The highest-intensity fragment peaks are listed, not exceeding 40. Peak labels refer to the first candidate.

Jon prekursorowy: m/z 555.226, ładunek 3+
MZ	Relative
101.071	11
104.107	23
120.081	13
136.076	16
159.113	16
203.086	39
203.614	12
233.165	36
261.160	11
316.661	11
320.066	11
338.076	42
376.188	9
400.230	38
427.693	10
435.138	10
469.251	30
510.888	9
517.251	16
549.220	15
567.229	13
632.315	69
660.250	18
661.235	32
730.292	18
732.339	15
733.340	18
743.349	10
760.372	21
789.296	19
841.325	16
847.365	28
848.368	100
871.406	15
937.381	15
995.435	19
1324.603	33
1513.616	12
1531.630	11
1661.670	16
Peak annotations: y3 +PQR 400.230, y4 +S(ph) 567.229, y5 +Y 730.292, b4 549.220, y4-H3PO4 469.251, y5-H3PO4 632.315, y5-H3PO4 2+ 316.661, y6-H3PO4 760.372, y6-NH3 841.325, b3-NH3 435.138, b5-H2O 660.250, b5-NH3 661.235, b6-NH3 789.296, a1 101.071, imm Y 136.076
Candidates:
1. QRS(ph)PEQQYS(ph)PQR, probability 0.90
Modifications: phosphorylation on S3 and phosphorylation on S9
Molecular formula: C62H100N22O28P2
Calculated mass: 1662.6553 Da
Share of listed intensity explained: 38%
Protein: CWF21 domain-containing protein (A0A913WSW5)
Position in protein: 1051-1062
Species: Exaiptasia diaphana
Neutral mass: 1662.656 Da
Stretches of unproven order: Q1-P4, E5-Q7, P10-R12

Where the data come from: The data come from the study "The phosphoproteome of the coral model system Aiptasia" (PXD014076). The sample originates from Exaiptasia diaphana. Sample conditions: material: whole anemones; extract: TiO2 phosphopeptide enrichment after high pH fractionation. Proteins were cut into peptides with trypsin. Multiply charged fragments may be listed at their singly charged m/z, since the data were charge-deconvoluted.